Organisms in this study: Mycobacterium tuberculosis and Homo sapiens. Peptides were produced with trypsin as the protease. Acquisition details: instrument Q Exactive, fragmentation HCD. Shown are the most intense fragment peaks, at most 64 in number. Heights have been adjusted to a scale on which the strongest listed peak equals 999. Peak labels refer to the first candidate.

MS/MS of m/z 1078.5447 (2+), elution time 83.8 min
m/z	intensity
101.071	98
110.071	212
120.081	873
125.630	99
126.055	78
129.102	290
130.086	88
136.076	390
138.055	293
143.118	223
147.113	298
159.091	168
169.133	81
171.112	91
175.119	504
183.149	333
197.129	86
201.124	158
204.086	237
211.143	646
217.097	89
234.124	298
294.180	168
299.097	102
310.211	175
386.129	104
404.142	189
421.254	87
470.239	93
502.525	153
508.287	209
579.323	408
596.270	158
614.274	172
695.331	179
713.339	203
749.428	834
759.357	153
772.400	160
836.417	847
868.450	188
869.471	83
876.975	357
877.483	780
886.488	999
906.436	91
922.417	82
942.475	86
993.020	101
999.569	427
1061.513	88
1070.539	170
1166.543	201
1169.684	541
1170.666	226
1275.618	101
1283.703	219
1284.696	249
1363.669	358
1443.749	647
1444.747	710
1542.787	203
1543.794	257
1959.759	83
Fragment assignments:
mz,ion
175.119,y1 +R
421.254,y3 +FV
508.287,y4 +S
579.323,y5 +A
749.428,y7 +GI
886.488,y8 +H
999.569,y9 +I
1169.684,y11 +GL
1283.703,y12 +N
1443.749,y13 +C[Carbamidomethyl]
876.975,y16(2+) +PLV
404.142,b5
614.274,b7 +PL
713.339,b8 +V
869.471,y8-NH3
299.097,b4-H2O
386.129,b5-H2O
596.270,b7-H2O
695.331,b8-H2O
143.118,int GL-CO
171.112,int GL
183.149,int PL-CO
211.143,int PL
310.211,int PLV
470.239,int PLVC[Carbamidomethyl]
110.071,H immonium
120.081,F immonium
1284.696,y12 iso1
1444.747,y13 iso1
Suggested sequence: GDSGSPLVC[Carbamidomethyl]NGLIHGIASFVR - firm
PTMs: carbamidomethylation on C9
Cleavages seen: 12 of 20
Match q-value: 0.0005
From protein: Neutrophil elastase (ELANE, P08246)
Location: 200-220
Protein's organism: Homo sapiens
Specificity: one end was not made by the enzyme
Order not shown by the fragments: G1-S5, P6-L7, G11-L12, G15-I16, F19-V20